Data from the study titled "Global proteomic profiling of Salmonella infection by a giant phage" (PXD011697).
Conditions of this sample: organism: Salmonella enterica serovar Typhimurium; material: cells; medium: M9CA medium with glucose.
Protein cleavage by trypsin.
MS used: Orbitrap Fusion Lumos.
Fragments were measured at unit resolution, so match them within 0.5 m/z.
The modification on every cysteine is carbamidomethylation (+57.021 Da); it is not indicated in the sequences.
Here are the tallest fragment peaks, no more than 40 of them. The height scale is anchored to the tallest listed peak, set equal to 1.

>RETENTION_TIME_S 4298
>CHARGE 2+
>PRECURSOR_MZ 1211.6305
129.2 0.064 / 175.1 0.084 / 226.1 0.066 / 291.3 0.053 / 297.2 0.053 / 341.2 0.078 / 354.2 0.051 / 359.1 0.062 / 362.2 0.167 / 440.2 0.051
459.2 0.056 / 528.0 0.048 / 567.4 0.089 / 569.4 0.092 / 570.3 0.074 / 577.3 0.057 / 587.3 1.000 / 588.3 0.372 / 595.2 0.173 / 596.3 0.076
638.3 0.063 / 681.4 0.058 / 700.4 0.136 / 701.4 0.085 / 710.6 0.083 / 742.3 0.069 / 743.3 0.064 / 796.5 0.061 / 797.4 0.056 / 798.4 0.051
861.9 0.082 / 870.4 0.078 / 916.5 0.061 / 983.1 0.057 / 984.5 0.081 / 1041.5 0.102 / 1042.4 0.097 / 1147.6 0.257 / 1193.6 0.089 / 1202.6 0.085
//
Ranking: no confident match